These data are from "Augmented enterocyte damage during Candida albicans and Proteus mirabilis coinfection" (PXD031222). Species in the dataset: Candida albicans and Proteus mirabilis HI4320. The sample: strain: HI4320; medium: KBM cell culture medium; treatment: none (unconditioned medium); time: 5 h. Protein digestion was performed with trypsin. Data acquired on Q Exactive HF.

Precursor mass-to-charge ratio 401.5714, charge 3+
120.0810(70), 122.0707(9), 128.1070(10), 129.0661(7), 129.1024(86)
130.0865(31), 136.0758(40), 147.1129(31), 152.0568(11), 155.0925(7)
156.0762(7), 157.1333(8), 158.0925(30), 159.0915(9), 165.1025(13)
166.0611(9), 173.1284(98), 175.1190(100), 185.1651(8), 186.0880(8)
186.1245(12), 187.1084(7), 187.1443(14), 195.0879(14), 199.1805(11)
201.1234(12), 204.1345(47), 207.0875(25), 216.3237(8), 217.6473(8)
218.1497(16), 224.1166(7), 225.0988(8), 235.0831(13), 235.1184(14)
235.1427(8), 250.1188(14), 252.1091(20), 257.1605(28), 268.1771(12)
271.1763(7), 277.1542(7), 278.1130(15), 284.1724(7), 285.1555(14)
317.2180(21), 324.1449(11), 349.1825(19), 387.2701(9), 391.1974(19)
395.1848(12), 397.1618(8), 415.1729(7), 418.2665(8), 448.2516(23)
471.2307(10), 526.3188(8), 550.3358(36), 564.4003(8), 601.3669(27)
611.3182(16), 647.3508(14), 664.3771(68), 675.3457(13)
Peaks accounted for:
mz,ion
136.0758,immonium Y
158.0925,y1-NH3
175.1190,y1
268.1771,b2-NH3
349.1825,y3
448.2516,y4
611.3182,y5
Suggested sequence: KRPPIYVSSR
Conf.: 90%
Other candidates: none
Modifications: none; Calculated monoisotopic mass: 1201.6931 Da; Precursor error: -0.6 ppm; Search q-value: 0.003; Protein: Lipoprotein (PMI3692, B4EXP2); Location: 474-483; Neutral mass: 1201.692 Da; Order not shown by the fragments: K1-I5